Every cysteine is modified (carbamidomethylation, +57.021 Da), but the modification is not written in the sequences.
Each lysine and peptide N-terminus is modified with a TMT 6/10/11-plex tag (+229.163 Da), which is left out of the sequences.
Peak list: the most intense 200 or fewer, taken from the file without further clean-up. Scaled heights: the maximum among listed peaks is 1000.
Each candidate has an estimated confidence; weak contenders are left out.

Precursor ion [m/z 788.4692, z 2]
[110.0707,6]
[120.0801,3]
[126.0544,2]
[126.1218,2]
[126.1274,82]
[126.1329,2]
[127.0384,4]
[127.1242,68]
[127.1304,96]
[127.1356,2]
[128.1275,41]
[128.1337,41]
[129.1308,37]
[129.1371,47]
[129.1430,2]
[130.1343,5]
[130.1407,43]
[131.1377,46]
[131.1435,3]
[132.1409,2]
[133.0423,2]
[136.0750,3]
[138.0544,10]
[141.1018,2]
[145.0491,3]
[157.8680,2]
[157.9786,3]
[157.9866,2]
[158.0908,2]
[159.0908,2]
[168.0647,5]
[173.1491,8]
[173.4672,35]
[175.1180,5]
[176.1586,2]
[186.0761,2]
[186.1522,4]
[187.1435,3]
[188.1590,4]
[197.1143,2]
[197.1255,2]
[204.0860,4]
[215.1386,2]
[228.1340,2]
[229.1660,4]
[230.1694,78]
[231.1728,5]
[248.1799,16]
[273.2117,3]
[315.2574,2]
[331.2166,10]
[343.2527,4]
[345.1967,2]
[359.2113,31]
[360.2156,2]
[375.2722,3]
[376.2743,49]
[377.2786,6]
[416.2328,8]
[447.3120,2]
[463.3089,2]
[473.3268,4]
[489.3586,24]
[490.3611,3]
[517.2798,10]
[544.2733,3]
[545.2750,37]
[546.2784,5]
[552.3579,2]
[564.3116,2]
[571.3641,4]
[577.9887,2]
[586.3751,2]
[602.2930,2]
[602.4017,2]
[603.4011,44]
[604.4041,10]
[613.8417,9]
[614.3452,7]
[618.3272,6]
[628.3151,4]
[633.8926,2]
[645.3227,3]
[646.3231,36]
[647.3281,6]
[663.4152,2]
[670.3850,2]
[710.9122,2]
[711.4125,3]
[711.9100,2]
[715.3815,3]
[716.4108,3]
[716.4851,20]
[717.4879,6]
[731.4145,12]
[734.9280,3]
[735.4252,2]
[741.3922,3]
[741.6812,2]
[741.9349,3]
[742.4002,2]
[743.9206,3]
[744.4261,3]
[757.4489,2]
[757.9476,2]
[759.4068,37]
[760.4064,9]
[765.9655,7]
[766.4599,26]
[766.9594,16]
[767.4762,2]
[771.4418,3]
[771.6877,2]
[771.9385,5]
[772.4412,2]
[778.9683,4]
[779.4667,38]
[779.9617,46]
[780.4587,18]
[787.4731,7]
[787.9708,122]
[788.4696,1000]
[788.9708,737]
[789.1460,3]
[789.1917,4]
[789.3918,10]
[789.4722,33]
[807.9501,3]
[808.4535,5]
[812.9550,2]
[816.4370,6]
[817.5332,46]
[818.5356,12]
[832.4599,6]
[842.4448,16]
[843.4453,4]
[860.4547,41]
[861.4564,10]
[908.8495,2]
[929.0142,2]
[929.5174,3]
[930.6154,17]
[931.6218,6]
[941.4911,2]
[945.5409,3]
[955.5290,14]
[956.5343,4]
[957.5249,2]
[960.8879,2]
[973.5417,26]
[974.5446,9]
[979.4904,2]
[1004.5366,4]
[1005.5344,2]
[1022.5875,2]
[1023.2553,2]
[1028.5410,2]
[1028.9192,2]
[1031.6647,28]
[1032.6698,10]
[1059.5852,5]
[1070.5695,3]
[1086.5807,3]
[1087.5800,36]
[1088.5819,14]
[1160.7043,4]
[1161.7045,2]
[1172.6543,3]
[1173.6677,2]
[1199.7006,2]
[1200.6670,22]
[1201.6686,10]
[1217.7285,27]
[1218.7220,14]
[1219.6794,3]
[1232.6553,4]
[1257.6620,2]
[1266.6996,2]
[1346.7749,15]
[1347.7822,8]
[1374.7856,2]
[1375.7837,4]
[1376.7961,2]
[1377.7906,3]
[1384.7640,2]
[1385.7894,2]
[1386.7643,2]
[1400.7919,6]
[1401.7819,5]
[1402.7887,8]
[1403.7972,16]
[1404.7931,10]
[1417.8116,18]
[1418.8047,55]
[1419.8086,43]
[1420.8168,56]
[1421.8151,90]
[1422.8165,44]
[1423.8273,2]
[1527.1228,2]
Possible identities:
#1 EGETITINLK - 99%
Molecular formula: C64[13C]8H124N14[15N]2O22 | Intensity explained: 77% | Backbone bonds with an ion: 9 of 9 | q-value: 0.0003 | Protein: NECAP PHear domain-containing protein (CTHT_0030630, G0S443)
Identified fragments: reporter ion (126.12), reporter ion (126.13), reporter ion (126.13), reporter ion (127.12), reporter ion (127.13), reporter ion (127.14), reporter ion (128.13), reporter ion (128.13), reporter ion (129.13), reporter ion (129.14), reporter ion (129.14), reporter ion (130.13), reporter ion (130.14), reporter ion (131.14), reporter ion (131.14), reporter ion iso1 (132.14), int TI-CO (187.14), int TI (215.14), int IN (228.13), cleaved tag (230.17), cleaved tag iso1 (231.17), a1 (331.22), b1 (359.21), b1 iso1 (360.22), y1 (376.27), y1 iso1 (377.28), b2 (416.23), y2 (489.36), y2 iso1 (490.36), a3 (517.28), b3 (545.28), b3 iso1 (546.28), y3-NH3 (586.38), y3 (603.40), y3 iso1 (604.40), a4 (618.33), b4-H2O (628.32), b4 (646.32), b4 iso1 (647.33), y4 (716.49), y4 iso1 (717.49), a5 (731.41), b5-H2O (741.39), b5-H2O iso1 (742.40), b5 (759.41), b5 iso1 (760.41), prec-H2O++ (779.47), prec-NH3++ (779.96), prec-NH3++ iso1 (780.46), prec++ (788.47), prec++ iso1 (788.97), y5 (817.53), y5 iso1 (818.54), a6 (832.46), b6-H2O (842.44), b6-H2O iso1 (843.45), b6 (860.45), b6 iso1 (861.46), y6 (930.62), y6 iso1 (931.62), a7 (945.54), b7-H2O (955.53), b7-H2O iso1 (956.53), b7 (973.54), b7 iso1 (974.54), y7 (1031.66), y7 iso1 (1032.67), a8 (1059.59), b8 (1087.58), b8 iso1 (1088.58), y8 (1160.70), y8 iso1 (1161.70), b9 (1200.67), b9 iso1 (1201.67), y9 (1217.73), y9 iso1 (1218.72)

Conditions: Species: Thermochaetoides thermophila. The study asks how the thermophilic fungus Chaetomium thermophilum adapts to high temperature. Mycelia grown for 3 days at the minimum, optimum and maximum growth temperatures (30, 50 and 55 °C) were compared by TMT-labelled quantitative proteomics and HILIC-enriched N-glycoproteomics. Sample conditions: strain: CGMCC 3.17990; material: mycelium; medium: CCM medium; time: 3 days growth; temperature: 30, 50 and 55 °C mixed in one TMT set; fraction: 17. The digestion used trypsin. Instrument: Q Exactive Plus; fragmentation: HCD.